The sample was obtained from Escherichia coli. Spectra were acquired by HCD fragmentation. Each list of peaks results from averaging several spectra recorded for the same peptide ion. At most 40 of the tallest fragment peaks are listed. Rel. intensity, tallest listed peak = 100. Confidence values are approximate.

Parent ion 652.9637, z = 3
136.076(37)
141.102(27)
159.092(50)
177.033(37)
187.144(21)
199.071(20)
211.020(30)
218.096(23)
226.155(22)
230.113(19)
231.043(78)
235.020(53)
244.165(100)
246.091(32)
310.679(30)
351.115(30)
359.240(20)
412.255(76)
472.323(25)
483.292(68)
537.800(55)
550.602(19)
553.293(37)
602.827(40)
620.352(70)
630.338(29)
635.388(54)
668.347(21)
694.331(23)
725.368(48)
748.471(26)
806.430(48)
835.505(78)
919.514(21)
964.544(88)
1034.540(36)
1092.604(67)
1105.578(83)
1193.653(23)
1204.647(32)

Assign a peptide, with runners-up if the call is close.
C[Glutathione]VNMVADLWHAPAPK
Estimated probability: 99%
Not ruled out: nothing close

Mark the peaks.
244.165 y2 | 1105.578 y10 | 412.255 y4 | 620.352 y6 | 483.292 y5 | 159.092 imm(W) | 806.430 y7 | 725.368 y13++ | 602.827 y11++ | 553.293 y10++ | 1034.540 y9 | 246.091 int(NM) | 1204.647 y11 | 310.679 y6++ | 218.096 int(NM-CO) | 226.155 y2-H2O | 668.347 y12++ | 919.514 y8

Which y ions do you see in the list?
y2, y4, y5, y6, y7, y8, y9, y10, y11, y12 and y13.

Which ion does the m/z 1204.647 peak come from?
You are looking at y11 at m/z 1204.647, which corresponds to the last 11 residues (VADLWHAPAPK), charge 1+.

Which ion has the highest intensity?
m/z 244.165 is assigned as y2, that is, the last 2 residues (PK), charge 1+.

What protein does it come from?
Glutamate decarboxylase alpha (gadA, P69908), residues 100 to 114; it is shared, with other genes numbering 1.